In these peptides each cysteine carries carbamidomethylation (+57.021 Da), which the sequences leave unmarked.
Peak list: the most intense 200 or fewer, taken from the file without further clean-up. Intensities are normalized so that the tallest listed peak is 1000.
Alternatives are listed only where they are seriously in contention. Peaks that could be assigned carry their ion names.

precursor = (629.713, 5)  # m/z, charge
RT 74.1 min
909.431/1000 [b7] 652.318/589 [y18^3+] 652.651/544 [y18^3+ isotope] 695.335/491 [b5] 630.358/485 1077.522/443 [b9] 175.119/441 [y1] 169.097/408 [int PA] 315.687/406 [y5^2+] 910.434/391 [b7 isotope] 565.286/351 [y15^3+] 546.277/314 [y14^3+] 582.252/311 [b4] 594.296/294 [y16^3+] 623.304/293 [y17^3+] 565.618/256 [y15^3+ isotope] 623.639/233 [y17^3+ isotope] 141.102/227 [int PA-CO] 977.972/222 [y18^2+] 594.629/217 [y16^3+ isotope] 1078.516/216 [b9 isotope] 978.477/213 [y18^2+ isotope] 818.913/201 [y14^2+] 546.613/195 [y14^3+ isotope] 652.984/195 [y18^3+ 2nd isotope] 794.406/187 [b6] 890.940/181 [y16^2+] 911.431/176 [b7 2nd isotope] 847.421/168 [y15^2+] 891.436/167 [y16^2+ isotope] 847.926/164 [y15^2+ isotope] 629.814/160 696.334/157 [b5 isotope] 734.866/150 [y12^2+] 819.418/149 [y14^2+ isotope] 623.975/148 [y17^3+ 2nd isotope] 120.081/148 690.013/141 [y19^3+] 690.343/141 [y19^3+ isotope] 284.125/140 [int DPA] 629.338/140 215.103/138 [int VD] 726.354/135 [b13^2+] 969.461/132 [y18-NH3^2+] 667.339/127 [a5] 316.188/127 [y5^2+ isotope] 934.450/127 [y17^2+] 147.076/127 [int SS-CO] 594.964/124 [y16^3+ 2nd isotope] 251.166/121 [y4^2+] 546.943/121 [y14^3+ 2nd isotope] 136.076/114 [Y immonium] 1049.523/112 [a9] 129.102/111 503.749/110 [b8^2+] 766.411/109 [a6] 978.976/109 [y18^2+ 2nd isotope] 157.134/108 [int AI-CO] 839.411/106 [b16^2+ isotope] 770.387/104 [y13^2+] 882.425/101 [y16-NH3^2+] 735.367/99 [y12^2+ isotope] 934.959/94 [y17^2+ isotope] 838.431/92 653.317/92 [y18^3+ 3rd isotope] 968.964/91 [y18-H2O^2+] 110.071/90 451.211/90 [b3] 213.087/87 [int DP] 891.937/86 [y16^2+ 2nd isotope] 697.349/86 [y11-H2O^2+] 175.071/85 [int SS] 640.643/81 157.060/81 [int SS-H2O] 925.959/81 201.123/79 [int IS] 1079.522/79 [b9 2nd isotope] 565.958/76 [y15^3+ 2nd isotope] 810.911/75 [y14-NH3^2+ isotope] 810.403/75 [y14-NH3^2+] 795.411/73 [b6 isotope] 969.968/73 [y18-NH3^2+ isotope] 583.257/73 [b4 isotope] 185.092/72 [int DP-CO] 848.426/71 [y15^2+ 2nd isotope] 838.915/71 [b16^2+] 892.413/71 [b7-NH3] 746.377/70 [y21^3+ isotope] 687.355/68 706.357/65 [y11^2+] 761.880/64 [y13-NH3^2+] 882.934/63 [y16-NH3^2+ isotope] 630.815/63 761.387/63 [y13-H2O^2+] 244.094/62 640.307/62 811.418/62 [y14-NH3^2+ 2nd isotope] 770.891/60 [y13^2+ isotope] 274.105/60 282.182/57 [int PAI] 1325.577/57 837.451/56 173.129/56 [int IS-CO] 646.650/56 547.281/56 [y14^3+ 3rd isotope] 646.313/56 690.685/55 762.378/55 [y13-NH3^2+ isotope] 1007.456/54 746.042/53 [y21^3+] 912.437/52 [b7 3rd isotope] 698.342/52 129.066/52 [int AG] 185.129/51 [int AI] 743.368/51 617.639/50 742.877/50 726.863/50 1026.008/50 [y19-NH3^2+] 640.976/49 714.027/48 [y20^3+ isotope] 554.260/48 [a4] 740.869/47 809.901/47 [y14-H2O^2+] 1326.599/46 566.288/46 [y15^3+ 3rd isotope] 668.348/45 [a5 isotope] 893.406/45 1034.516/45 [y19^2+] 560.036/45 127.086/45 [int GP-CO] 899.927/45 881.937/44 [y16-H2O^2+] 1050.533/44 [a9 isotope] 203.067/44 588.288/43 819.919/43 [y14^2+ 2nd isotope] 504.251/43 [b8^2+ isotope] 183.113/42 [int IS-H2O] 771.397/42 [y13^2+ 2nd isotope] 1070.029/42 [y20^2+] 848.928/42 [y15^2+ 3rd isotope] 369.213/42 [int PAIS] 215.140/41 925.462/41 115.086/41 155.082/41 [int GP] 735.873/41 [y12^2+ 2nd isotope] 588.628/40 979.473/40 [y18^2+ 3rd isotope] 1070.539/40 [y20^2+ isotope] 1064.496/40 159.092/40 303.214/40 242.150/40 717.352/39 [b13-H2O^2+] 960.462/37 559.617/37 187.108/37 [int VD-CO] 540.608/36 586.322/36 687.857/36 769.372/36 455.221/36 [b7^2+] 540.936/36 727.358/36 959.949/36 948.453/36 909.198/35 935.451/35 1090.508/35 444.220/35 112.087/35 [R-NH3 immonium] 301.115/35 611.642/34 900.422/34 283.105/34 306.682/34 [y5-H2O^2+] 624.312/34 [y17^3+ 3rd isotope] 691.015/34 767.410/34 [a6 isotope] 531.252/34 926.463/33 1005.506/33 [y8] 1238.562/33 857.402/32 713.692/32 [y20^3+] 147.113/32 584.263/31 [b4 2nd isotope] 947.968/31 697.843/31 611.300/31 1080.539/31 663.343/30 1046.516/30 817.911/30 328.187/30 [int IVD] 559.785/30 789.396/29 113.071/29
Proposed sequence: RYMMIVDPAISSSGPAGSYRPYDEGLRR
Reliability: 99%
Molecular formula: C136H214N40O42S2
Calculated mass: 3143.5281 Da
Explained intensity: 80%
Cleavages seen: 19 of 27
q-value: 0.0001
Protein's organism: Homo sapiens
Precursor neutral mass: 3143.529 Da
Stretches of unproven order: R1-M3, S18-R20, P21-D23, G25-R27

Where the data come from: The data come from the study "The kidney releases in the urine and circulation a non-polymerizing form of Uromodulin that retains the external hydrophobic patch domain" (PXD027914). The sample comes from Homo sapiens. Protease used: trypsin. Fragmentation method: HCD.